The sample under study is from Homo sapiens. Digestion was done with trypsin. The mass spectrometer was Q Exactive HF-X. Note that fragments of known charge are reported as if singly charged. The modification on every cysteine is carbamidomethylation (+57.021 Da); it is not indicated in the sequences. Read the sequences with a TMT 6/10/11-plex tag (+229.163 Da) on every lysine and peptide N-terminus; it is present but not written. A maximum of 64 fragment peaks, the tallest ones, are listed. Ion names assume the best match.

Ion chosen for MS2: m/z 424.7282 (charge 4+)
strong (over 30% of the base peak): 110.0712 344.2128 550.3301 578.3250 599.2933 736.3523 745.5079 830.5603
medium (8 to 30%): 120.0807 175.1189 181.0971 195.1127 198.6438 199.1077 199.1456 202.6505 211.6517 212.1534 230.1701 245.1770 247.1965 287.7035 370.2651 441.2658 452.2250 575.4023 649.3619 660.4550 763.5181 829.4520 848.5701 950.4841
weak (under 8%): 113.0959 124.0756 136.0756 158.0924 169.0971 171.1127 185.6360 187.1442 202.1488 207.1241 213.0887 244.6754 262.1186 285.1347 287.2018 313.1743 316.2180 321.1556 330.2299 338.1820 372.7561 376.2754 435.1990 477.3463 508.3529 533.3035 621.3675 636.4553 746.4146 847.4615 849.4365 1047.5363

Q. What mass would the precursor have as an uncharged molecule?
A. M = (m/z − 1.00728) × 4 = 1694.884 Da.

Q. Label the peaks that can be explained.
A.
- 175.1189: y1
- 338.1820: y2
- 452.2250: y3
- 599.2933: y4
- 736.3523: y5
- 849.4365: y6
- 950.4841: y7
- 1047.5363: y8
- 344.2128: b1
- 441.2658: b2
- 578.3250: b3
- 649.3619: b4
- 746.4146: b5
- 847.4615: b6
- 158.0924: y1-NH3
- 321.1556: y2-NH3
- 435.1990: y3-NH3
- 829.4520: b6-H2O
- 316.2180: a1
- 550.3301: a3
- 621.3675: a4
- 169.0971: int. AP
- 171.1127: int. PT-CO
- 181.0971: int. PT-H2O
- 199.1077: int. PT
- 262.1186: int. FN
- 285.1347: int. HF
- 110.0712: imm(H)
- 120.0807: imm(F)
- 136.0756: imm(Y)
- 230.1701: intact tag

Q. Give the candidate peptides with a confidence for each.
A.
- NPHAPTIHFNYR (confidence 99%)

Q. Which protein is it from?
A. Oxygen-dependent coproporphyrinogen-III oxidase, mitochondrial (CPOX, P36551), residues 251 to 262.

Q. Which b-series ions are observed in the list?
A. b1, b2, b3, b4, b5 and b6.

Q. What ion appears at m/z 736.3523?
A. Ion: y5. m/z: 736.3523. Corresponds to the last 5 residues (HFNYR), charge 1+.

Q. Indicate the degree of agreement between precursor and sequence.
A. Calculation gives m/z 424.7284, hence an error of -0.4 ppm.